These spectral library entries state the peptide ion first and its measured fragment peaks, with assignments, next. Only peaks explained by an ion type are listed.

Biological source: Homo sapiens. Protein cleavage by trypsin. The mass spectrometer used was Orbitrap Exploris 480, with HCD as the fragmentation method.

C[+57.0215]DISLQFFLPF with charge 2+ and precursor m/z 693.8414
120.081;267[imm(F)]  133.044;26[a1]  166.087;21[y1]  173.130;14[internal IS-CO]
183.150;18[internal LP-CO]  201.125;23[internal IS]  211.144;17[internal LP]  242.151;18[internal LQ]
248.142;11[internal QF-CO]  263.140;999[y2]  267.151;37[internal FF-CO]  276.066;86[b2]
276.134;27[internal QF]  295.146;30[internal FF]  329.183;34[internal SLQ]  361.155;31[a3]
376.226;48[y3]  389.152;94[b3]  408.232;14[internal FFL]  423.206;40[internal QFF]
442.270;14[internal ISLQ]  458.173;75[b4-H2O]  476.182;42[b4]  476.257;24[internal SLQF]
561.274;21[a5]  571.252;23[b5-H2O]  589.268;20[b5]  699.321;20[b6-H2O]
717.327;57[b6]  864.397;41[b7]
Probability correct: 99%

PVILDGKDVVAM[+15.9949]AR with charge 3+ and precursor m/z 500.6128
169.134;999[a2]  175.120;147[y1]  197.129;570[b2]  310.213;182[b3]
400.233;298[y4-CH4SO]  464.233;327[y4]  563.298;188[y5]  595.816;165[y11++]
598.375;172[y6-CH4SO]  620.363;113[y12-CH4SO++]  652.362;228[y12++]  662.368;166[y6]
701.894;115[y13++]  713.398;362[y7-CH4SO]  777.397;386[y7]  1077.544;132[y10]
Probability correct: 99%

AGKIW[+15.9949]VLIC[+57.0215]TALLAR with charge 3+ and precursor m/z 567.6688
120.081;661[b3-H2O++]  133.044;243[imm(C(cam))]  175.120;320[y1]  246.156;180[y2]
359.243;222[y3]  370.248;242[b4]  472.327;373[y4]  543.362;360[y5]
572.320;179[b5]  644.413;700[y6]  671.391;491[b6]  766.471;139[b7-H2O]
784.478;277[b7]  787.410;180[y7-NH3]  804.444;999[y7]  917.527;381[y8]
1030.604;163[y9]
Probability correct: 90%